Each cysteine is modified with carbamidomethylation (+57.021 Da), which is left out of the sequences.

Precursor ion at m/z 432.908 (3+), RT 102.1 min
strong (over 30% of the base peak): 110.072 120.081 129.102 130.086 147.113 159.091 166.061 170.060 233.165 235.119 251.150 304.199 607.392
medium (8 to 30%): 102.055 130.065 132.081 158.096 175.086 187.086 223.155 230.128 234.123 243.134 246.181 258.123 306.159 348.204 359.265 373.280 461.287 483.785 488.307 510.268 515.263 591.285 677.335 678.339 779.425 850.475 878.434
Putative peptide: LFWAGDPHLIK (90%)
Modified residues: none; Chemical formula: C64H93N15O14; Calculated mass: 1295.7026 Da; Intensity explained: 66%; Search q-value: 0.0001; Protein: Neuroblastoma amplified sequence (Nbas, E9Q411); Taxon: Mus musculus; Neutral mass: 1295.702 Da; Residues the ladder does not order: L1-W3, A4-D6, P7-H8
Marked peaks: imm H (110.07) | imm F (120.08) | y1-H2O (129.10) | y1-NH3 (130.09) | y1 (147.11) | imm W (159.09) | internal HL-CO (223.16) | internal WA-CO (230.13) | a2 (233.17) | internal PH (235.12) | internal HL (251.15) | internal WA (258.12) | y5(2+) (304.20) | internal PHL (348.20) | y3 (373.28) | internal PHLI (461.29) | y5 (607.39) | y8 (850.48)

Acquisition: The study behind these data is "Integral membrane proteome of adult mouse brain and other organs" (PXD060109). The sample was obtained from Mus musculus. Conditions of this sample: genotype: wild type; material: intestine; extract: integral membrane fraction (carbonate-extracted); time: adult. Digestion: trypsin.